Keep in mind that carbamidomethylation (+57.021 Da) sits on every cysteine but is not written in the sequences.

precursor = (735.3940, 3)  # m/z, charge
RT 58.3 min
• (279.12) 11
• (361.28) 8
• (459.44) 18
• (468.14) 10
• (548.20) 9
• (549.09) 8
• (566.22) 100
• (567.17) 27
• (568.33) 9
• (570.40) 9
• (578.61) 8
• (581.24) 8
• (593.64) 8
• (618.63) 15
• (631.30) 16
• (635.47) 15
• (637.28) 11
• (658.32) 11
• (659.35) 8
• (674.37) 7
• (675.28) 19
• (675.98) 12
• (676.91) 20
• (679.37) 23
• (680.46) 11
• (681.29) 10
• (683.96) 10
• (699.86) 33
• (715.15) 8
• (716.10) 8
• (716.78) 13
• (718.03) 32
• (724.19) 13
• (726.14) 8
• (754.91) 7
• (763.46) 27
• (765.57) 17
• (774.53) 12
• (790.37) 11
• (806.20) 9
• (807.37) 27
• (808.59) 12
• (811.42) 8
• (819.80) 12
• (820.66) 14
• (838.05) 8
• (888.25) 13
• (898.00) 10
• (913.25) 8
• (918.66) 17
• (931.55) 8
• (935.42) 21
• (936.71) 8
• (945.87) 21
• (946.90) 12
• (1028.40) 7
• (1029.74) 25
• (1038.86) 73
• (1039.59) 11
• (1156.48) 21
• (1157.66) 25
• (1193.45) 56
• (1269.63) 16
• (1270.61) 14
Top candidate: KWDLDQQELIQQIPNAHK - high, 99%
PTMs: none
Monoisotopic mass: 2203.1386 Da
Protein match: Kinesin-like protein KIF21B (Kif21b, Q9QXL1)
Protein positions: 1530-1547
Order not fixed by the main ion series: W2-D3, L4-D5, Q6-E8, P14-K18
Assigned peaks: 566.22 y5 | 1038.86 y17^2 | 807.37 y7 | 567.17 y5 M+1 | 763.46 b12^2 | 1029.74 b17^2 or y17-18^2 | 679.37 y6 | 1156.48 b9 | 935.42 y8 | 1269.63 b10 | 635.47 b10^2 | 1270.61 b10 M+1 | 888.25 y15^2 | 819.80 b13^2 | 790.37 y7-17 | 680.46 y6 M+1 | 658.32 b5 | 548.20 y5-18 | 581.24 y10^2 | 578.61 b9^2

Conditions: Sample: Mus musculus. The enzyme used for digestion was trypsin. Mass spectrometer Orbitrap Exploris 480, fragmentation CID. Fragments were measured at unit resolution, so match them within 0.5 m/z.